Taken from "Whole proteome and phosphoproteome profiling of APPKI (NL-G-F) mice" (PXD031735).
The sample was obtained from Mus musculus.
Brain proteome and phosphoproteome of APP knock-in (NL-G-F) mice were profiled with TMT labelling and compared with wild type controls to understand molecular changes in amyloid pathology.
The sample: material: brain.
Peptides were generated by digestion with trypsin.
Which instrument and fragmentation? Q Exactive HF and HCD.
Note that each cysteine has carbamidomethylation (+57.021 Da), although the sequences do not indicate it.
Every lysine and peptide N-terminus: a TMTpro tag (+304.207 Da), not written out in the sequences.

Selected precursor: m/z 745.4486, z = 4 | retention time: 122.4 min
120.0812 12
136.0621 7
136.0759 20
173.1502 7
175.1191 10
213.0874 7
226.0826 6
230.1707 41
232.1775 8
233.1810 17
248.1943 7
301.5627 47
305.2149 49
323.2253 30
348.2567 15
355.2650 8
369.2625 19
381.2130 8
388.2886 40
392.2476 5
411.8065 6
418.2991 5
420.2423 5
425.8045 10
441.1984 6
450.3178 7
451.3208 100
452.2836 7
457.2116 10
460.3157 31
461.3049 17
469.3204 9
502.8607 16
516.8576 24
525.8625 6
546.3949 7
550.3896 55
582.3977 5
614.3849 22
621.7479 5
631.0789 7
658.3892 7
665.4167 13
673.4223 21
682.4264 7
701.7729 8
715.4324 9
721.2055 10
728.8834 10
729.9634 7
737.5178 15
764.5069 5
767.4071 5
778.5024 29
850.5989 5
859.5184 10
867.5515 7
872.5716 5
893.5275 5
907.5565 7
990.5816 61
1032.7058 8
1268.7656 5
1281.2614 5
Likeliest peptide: KLS(ph)LPTDLKPDLDVK
Confidence: 95%
Modifications: phosphorylation on S3
Organism: Mus musculus
Observed mass: 2977.765 Da
Order taken from the database: S3-K9
Peak annotations:
internal PD 213.0874
whole tag 305.2149
b1++ 369.2625
b2++ 425.8045
internal PDLD 441.1984
y1+ 451.3208
b3-H3PO4++ 460.3157
b4-H3PO4++ 516.8576
internal LK 546.3949
y2+ 550.3896
y3+ 665.4167
b7-H3PO4++ 673.4223
b8-H3PO4++ 729.9634
b1+ 737.5178
y4+ 778.5024
b2+ 850.5989
internal PTDLK 859.5184
y5+ 893.5275
y6+ 990.5816
b4-H3PO4+ 1032.7058